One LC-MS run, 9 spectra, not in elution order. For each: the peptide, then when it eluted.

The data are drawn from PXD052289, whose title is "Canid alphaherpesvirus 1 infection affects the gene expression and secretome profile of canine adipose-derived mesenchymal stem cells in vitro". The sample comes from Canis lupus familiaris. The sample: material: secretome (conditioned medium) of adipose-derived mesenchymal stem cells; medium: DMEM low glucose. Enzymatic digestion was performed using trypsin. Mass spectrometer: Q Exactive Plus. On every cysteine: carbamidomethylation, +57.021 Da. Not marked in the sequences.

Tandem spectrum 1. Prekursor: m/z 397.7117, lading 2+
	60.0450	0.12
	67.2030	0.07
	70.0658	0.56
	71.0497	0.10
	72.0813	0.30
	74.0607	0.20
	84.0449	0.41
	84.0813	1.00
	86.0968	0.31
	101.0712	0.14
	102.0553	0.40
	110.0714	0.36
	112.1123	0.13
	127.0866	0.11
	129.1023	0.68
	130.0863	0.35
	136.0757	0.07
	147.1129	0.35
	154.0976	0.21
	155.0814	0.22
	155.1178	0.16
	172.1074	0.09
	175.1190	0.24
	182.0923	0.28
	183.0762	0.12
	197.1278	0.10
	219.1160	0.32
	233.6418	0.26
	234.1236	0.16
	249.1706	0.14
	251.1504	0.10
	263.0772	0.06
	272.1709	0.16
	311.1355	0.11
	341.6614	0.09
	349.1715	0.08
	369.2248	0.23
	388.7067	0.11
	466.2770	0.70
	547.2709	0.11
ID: QAEPPPR, very likely
Ion assignments:
	60.0450	0.12 "?"
	67.2030	0.07 "?"
	70.0658	0.56 "imm(P)"
	71.0497	0.10 "?"
	72.0813	0.30 "?"
	74.0607	0.20 "?"
	84.0449	0.41 "imm(E-H2O)"
	84.0813	1.00 "?"
	86.0968	0.31 "?"
	101.0712	0.14 "a1"
	102.0553	0.40 "imm(E)"
	110.0714	0.36 "?"
	112.1123	0.13 "?"
	127.0866	0.11 "?"
	129.1023	0.68 "?"
	130.0863	0.35 "?"
	136.0757	0.07 "?"
	147.1129	0.35 "?"
	154.0976	0.21 "?"
	155.0814	0.22 "?"
	155.1178	0.16 "?"
	172.1074	0.09 "a2"
	175.1190	0.24 "y1"
	182.0923	0.28 "b2-H2O"
	183.0762	0.12 "b2-NH3"
	197.1278	0.10 "?"
	219.1160	0.32 "?"
	233.6418	0.26 "y4^2"
	234.1236	0.16 "?"
	249.1706	0.14 "?"
	251.1504	0.10 "?"
	263.0772	0.06 "?"
	272.1709	0.16 "y2"
	311.1355	0.11 "b3-H2O"
	341.6614	0.09 "?"
	349.1715	0.08 "?"
	369.2248	0.23 "y3"
	388.7067	0.11 "p-H2O^2"
	466.2770	0.70 "y4"
	547.2709	0.11 "?"
Elution time: 12.7 minutes

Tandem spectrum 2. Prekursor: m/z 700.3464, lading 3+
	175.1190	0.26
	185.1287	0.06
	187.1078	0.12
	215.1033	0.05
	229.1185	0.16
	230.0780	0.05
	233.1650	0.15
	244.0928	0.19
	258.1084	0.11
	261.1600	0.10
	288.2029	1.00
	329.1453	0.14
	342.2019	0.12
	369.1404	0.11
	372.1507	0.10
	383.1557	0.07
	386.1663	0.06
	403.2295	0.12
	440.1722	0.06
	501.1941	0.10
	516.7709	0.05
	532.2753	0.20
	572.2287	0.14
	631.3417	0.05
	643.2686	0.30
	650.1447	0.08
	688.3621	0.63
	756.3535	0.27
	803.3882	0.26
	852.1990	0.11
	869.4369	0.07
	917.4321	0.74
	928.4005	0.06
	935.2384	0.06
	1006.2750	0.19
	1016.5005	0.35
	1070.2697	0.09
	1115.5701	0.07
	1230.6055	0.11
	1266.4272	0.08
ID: DQQEAALLDVVNDGVEDLR, near certain
Ion assignments:
	175.1190	0.26 "y1"
	185.1287	0.06 "AL internal"
	187.1078	0.12 "DV-CO internal"
	215.1033	0.05 "DV internal"
	229.1185	0.16 "LD internal"
	230.0780	0.05 "ND internal"
	233.1650	0.15 "?"
	244.0928	0.19 "b2"
	258.1084	0.11 "QE internal"
	261.1600	0.10 "?"
	288.2029	1.00 "y2"
	329.1453	0.14 "QEA internal"
	342.2019	0.12 "LLD internal"
	369.1404	0.11 "?"
	372.1507	0.10 "b3"
	383.1557	0.07 "?"
	386.1663	0.06 "QQE internal"
	403.2295	0.12 "y3"
	440.1722	0.06 "?"
	501.1941	0.10 "b4"
	516.7709	0.05 "?"
	532.2753	0.20 "y4"
	572.2287	0.14 "b5"
	631.3417	0.05 "y5"
	643.2686	0.30 "b6"
	650.1447	0.08 "?"
	688.3621	0.63 "y6"
	756.3535	0.27 "b7"
	803.3882	0.26 "y7"
	852.1990	0.11 "?"
	869.4369	0.07 "b8"
	917.4321	0.74 "y8"
	928.4005	0.06 "?"
	935.2384	0.06 "?"
	1006.2750	0.19 "?"
	1016.5005	0.35 "y9"
	1070.2697	0.09 "?"
	1115.5701	0.07 "y10"
	1230.6055	0.11 "y11"
	1266.4272	0.08 "?"
Elution time: 52.9 minutes

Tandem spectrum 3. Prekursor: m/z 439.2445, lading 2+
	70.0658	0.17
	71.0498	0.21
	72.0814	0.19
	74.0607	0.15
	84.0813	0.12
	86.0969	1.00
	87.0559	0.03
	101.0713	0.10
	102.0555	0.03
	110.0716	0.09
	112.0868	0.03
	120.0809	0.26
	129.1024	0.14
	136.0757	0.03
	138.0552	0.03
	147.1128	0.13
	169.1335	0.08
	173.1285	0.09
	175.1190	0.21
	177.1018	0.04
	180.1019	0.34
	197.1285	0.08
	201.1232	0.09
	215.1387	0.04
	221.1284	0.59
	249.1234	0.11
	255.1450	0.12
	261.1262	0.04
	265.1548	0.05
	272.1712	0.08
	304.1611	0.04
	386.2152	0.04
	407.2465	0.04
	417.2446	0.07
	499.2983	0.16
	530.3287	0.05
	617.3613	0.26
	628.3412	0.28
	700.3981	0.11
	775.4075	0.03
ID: LM(+15.99)SLIER, near certain
Ion assignments:
	70.0658	0.17 "?"
	71.0498	0.21 "?"
	72.0814	0.19 "?"
	74.0607	0.15 "?"
	84.0813	0.12 "?"
	86.0969	1.00 "imm(L/I)"
	87.0559	0.03 "?"
	101.0713	0.10 "?"
	102.0555	0.03 "imm(E)"
	110.0716	0.09 "?"
	112.0868	0.03 "imm(R-NH3)"
	120.0809	0.26 "?"
	129.1024	0.14 "?"
	136.0757	0.03 "?"
	138.0552	0.03 "?"
	147.1128	0.13 "?"
	169.1335	0.08 "?"
	173.1285	0.09 "?"
	175.1190	0.21 "y1"
	177.1018	0.04 "?"
	180.1019	0.34 "?"
	197.1285	0.08 "b2-CH4SO"
	201.1232	0.09 "?"
	215.1387	0.04 "?"
	221.1284	0.59 "?"
	249.1234	0.11 "?"
	255.1450	0.12 "?"
	261.1262	0.04 "b2"
	265.1548	0.05 "?"
	272.1712	0.08 "?"
	304.1611	0.04 "y2"
	386.2152	0.04 "?"
	407.2465	0.04 "p-CH4SO^2"
	417.2446	0.07 "y3"
	499.2983	0.16 "?"
	530.3287	0.05 "y4"
	617.3613	0.26 "y5"
	628.3412	0.28 "?"
	700.3981	0.11 "y6-CH4SO"
	775.4075	0.03 "?"
Looks chimeric with: TFEINPR [z=2] - 249.12 is b2; 272.17 is y2; 386.22 is y3; 499.30 is y4; 628.34 is y5; 775.41 is y6
Elution time: 28.3 minutes

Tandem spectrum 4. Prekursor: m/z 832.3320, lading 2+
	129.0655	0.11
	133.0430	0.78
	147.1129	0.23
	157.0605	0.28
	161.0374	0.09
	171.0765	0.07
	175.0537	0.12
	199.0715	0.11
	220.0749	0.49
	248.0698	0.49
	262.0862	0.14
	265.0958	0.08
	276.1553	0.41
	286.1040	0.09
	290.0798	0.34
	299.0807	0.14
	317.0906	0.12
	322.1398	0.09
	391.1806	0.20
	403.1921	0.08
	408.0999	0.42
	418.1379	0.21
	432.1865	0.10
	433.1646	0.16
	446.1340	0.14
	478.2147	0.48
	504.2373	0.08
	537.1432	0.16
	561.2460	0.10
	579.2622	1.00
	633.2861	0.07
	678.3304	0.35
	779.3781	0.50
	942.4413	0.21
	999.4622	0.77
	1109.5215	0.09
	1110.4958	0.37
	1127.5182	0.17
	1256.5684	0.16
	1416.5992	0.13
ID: CSCEQGYTVTSDEK, near certain
Ion assignments:
	129.0655	0.11 "?"
	133.0430	0.78 "a1"
	147.1129	0.23 "y1"
	157.0605	0.28 "?"
	161.0374	0.09 "?"
	171.0765	0.07 "?"
	175.0537	0.12 "?"
	199.0715	0.11 "?"
	220.0749	0.49 "a2"
	248.0698	0.49 "b2"
	262.0862	0.14 "CE-CO internal"
	265.0958	0.08 "?"
	276.1553	0.41 "y2"
	286.1040	0.09 "?"
	290.0798	0.34 "CE internal"
	299.0807	0.14 "?"
	317.0906	0.12 "?"
	322.1398	0.09 "GYT internal"
	391.1806	0.20 "y3"
	403.1921	0.08 "?"
	408.0999	0.42 "b3"
	418.1379	0.21 "CEQ internal"
	432.1865	0.10 "?"
	433.1646	0.16 "?"
	446.1340	0.14 "?"
	478.2147	0.48 "y4"
	504.2373	0.08 "?"
	537.1432	0.16 "b4"
	561.2460	0.10 "y5-H2O"
	579.2622	1.00 "y5"
	633.2861	0.07 "?"
	678.3304	0.35 "y6"
	779.3781	0.50 "y7"
	942.4413	0.21 "y8"
	999.4622	0.77 "y9"
	1109.5215	0.09 "?"
	1110.4958	0.37 "y10-NH3"
	1127.5182	0.17 "y10"
	1256.5684	0.16 "y11"
	1416.5992	0.13 "y12"
Elution time: 18.7 minutes

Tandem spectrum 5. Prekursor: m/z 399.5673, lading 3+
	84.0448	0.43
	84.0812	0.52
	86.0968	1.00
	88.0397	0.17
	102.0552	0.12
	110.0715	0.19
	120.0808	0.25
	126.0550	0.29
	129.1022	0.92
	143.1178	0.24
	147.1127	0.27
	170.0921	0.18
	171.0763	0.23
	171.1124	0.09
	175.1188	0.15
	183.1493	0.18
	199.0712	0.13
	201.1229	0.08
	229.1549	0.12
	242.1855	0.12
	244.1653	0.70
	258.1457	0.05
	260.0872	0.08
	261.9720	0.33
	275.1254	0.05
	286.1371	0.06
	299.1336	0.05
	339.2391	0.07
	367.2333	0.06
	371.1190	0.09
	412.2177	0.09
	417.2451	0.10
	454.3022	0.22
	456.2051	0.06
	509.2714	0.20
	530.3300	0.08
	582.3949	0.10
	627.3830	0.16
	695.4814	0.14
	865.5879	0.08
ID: ESDGILKPLPK, near certain
Ion assignments:
	84.0448	0.43 "imm(E-H2O)"
	84.0812	0.52 "imm(K-NH3)"
	86.0968	1.00 "imm(L/I)"
	88.0397	0.17 "imm(D)"
	102.0552	0.12 "a1"
	110.0715	0.19 "?"
	120.0808	0.25 "?"
	126.0550	0.29 "?"
	129.1022	0.92 "y1-H2O"
	143.1178	0.24 "?"
	147.1127	0.27 "y1"
	170.0921	0.18 "?"
	171.0763	0.23 "?"
	171.1124	0.09 "?"
	175.1188	0.15 "?"
	183.1493	0.18 "?"
	199.0712	0.13 "b2-H2O"
	201.1229	0.08 "?"
	229.1549	0.12 "?"
	242.1855	0.12 "?"
	244.1653	0.70 "y2"
	258.1457	0.05 "?"
	260.0872	0.08 "SDG internal"
	261.9720	0.33 "?"
	275.1254	0.05 "?"
	286.1371	0.06 "DGI internal"
	299.1336	0.05 "?"
	339.2391	0.07 "y3-H2O"
	367.2333	0.06 "?"
	371.1190	0.09 "b4-H2O"
	412.2177	0.09 "b8-NH3^2"
	417.2451	0.10 "?"
	454.3022	0.22 "y4"
	456.2051	0.06 "?"
	509.2714	0.20 "?"
	530.3300	0.08 "?"
	582.3949	0.10 "y5"
	627.3830	0.16 "?"
	695.4814	0.14 "y6"
	865.5879	0.08 "y8"
Elution time: 28.0 minutes

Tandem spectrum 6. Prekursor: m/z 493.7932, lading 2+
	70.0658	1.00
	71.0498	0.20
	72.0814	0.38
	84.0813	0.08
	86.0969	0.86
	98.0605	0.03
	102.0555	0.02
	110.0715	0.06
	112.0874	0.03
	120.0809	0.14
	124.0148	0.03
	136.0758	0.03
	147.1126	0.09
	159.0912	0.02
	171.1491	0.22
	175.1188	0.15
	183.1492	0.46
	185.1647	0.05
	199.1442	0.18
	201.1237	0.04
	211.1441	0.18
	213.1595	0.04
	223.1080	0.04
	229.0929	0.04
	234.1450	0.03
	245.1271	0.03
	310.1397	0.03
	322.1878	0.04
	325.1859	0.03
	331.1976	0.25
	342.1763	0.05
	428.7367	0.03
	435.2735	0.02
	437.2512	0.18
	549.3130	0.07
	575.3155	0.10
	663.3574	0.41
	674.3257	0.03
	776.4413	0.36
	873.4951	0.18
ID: IPLNNIFR, near certain
Ion assignments:
	70.0658	1.00 "imm(P)"
	71.0498	0.20 "?"
	72.0814	0.38 "?"
	84.0813	0.08 "?"
	86.0969	0.86 "imm(L/I)"
	98.0605	0.03 "?"
	102.0555	0.02 "?"
	110.0715	0.06 "?"
	112.0874	0.03 "imm(R-NH3)"
	120.0809	0.14 "imm(F)"
	124.0148	0.03 "?"
	136.0758	0.03 "?"
	147.1126	0.09 "?"
	159.0912	0.02 "?"
	171.1491	0.22 "?"
	175.1188	0.15 "y1"
	183.1492	0.46 "a2"
	185.1647	0.05 "?"
	199.1442	0.18 "?"
	201.1237	0.04 "?"
	211.1441	0.18 "b2"
	213.1595	0.04 "?"
	223.1080	0.04 "?"
	229.0929	0.04 "NN internal"
	234.1450	0.03 "?"
	245.1271	0.03 "?"
	310.1397	0.03 "?"
	322.1878	0.04 "y2"
	325.1859	0.03 "PLN internal"
	331.1976	0.25 "?"
	342.1763	0.05 "LNN internal"
	428.7367	0.03 "y7-NH3^2"
	435.2735	0.02 "y3"
	437.2512	0.18 "y7^2"
	549.3130	0.07 "y4"
	575.3155	0.10 "?"
	663.3574	0.41 "y5"
	674.3257	0.03 "?"
	776.4413	0.36 "y6"
	873.4951	0.18 "y7"
Elution time: 45.4 minutes

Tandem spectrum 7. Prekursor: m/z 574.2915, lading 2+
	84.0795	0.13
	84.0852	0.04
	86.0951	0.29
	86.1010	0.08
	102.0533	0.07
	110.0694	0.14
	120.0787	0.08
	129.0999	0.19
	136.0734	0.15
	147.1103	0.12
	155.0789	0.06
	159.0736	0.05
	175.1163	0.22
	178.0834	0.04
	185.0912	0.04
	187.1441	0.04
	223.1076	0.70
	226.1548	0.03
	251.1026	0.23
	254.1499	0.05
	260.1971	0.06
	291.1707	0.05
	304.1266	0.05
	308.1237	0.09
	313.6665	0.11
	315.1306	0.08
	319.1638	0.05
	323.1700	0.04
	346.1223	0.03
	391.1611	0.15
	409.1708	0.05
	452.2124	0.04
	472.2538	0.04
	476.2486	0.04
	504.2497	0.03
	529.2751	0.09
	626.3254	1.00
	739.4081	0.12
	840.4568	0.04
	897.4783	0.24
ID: SYGTLPGPAER, near certain
Ion assignments:
	84.0795	0.13 "?"
	84.0852	0.04 "?"
	86.0951	0.29 "imm(L/I)"
	86.1010	0.08 "?"
	102.0533	0.07 "?"
	110.0694	0.14 "?"
	120.0787	0.08 "?"
	129.0999	0.19 "?"
	136.0734	0.15 "imm(Y)"
	147.1103	0.12 "?"
	155.0789	0.06 "?"
	159.0736	0.05 "?"
	175.1163	0.22 "y1"
	178.0834	0.04 "?"
	185.0912	0.04 "?"
	187.1441	0.04 "?"
	223.1076	0.70 "a2"
	226.1548	0.03 "?"
	251.1026	0.23 "b2"
	254.1499	0.05 "?"
	260.1971	0.06 "?"
	291.1707	0.05 "?"
	304.1266	0.05 "?"
	308.1237	0.09 "b3"
	313.6665	0.11 "y6^2"
	315.1306	0.08 "?"
	319.1638	0.05 "?"
	323.1700	0.04 "PGPA internal"
	346.1223	0.03 "?"
	391.1611	0.15 "b4-H2O"
	409.1708	0.05 "b4"
	452.2124	0.04 "PGPAE internal"
	472.2538	0.04 "y4"
	476.2486	0.04 "?"
	504.2497	0.03 "b5-H2O"
	529.2751	0.09 "y5"
	626.3254	1.00 "y6"
	739.4081	0.12 "y7"
	840.4568	0.04 "y8"
	897.4783	0.24 "y9"
Elution time: 27.1 minutes

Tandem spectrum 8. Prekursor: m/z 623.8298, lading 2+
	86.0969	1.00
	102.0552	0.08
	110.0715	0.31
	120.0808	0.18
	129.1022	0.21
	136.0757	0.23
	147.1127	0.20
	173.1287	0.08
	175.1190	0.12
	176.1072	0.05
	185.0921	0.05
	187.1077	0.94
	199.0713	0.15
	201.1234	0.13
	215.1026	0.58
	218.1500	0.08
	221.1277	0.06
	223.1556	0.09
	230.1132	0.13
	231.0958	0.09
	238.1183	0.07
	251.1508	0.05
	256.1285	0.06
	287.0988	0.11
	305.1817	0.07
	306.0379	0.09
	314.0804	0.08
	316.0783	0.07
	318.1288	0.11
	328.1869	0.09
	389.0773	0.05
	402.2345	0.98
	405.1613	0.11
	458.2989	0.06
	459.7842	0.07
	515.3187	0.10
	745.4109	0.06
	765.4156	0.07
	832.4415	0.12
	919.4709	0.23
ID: DVISSTEIPSAK, near certain
Ion assignments:
	86.0969	1.00 "imm(L/I)"
	102.0552	0.08 "imm(E)"
	110.0715	0.31 "?"
	120.0808	0.18 "?"
	129.1022	0.21 "y1-H2O"
	136.0757	0.23 "?"
	147.1127	0.20 "y1"
	173.1287	0.08 "?"
	175.1190	0.12 "?"
	176.1072	0.05 "?"
	185.0921	0.05 "PS internal"
	187.1077	0.94 "a2"
	199.0713	0.15 "?"
	201.1234	0.13 "y2-NH3"
	215.1026	0.58 "b2"
	218.1500	0.08 "y2"
	221.1277	0.06 "?"
	223.1556	0.09 "?"
	230.1132	0.13 "?"
	231.0958	0.09 "TE internal"
	238.1183	0.07 "PSA-H2O internal"
	251.1508	0.05 "?"
	256.1285	0.06 "PSA internal"
	287.0988	0.11 "?"
	305.1817	0.07 "y3"
	306.0379	0.09 "?"
	314.0804	0.08 "?"
	316.0783	0.07 "?"
	318.1288	0.11 "STE internal"
	328.1869	0.09 "b3"
	389.0773	0.05 "?"
	402.2345	0.98 "y4"
	405.1613	0.11 "SSTE internal"
	458.2989	0.06 "?"
	459.7842	0.07 "?"
	515.3187	0.10 "y5"
	745.4109	0.06 "y7"
	765.4156	0.07 "?"
	832.4415	0.12 "y8"
	919.4709	0.23 "y9"
Elution time: 32.7 minutes

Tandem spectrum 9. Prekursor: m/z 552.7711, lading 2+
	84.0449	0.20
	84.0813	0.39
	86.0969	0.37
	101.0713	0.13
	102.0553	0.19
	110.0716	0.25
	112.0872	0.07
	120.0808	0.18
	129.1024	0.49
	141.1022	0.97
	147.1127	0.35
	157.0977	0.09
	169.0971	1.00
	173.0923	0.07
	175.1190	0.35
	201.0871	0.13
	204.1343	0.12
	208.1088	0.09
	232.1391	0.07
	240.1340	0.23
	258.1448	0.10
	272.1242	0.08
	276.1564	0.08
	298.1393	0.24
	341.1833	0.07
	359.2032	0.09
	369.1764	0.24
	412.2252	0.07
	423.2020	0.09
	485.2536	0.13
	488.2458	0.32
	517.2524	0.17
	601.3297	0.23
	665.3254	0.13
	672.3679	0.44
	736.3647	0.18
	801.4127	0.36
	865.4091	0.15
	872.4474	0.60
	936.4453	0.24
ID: APAEALETM(+15.99)R, near certain
Ion assignments:
	84.0449	0.20 "imm(E-H2O)"
	84.0813	0.39 "?"
	86.0969	0.37 "imm(L/I)"
	101.0713	0.13 "?"
	102.0553	0.19 "imm(E)"
	110.0716	0.25 "?"
	112.0872	0.07 "imm(R-NH3)"
	120.0808	0.18 "?"
	129.1024	0.49 "?"
	141.1022	0.97 "a2"
	147.1127	0.35 "?"
	157.0977	0.09 "?"
	169.0971	1.00 "b2"
	173.0923	0.07 "AE-CO internal"
	175.1190	0.35 "y1"
	201.0871	0.13 "AE internal"
	204.1343	0.12 "?"
	208.1088	0.09 "?"
	232.1391	0.07 "?"
	240.1340	0.23 "b3"
	258.1448	0.10 "?"
	272.1242	0.08 "AEA internal"
	276.1564	0.08 "?"
	298.1393	0.24 "PAE internal"
	341.1833	0.07 "a4"
	359.2032	0.09 "y3-CH4SO"
	369.1764	0.24 "b4"
	412.2252	0.07 "?"
	423.2020	0.09 "y3"
	485.2536	0.13 "y9-CH4SO^2"
	488.2458	0.32 "y4-CH4SO"
	517.2524	0.17 "y9^2"
	601.3297	0.23 "y5-CH4SO"
	665.3254	0.13 "y5"
	672.3679	0.44 "y6-CH4SO"
	736.3647	0.18 "y6"
	801.4127	0.36 "y7-CH4SO"
	865.4091	0.15 "y7"
	872.4474	0.60 "y8-CH4SO"
	936.4453	0.24 "y8"
Elution time: 19.3 minutes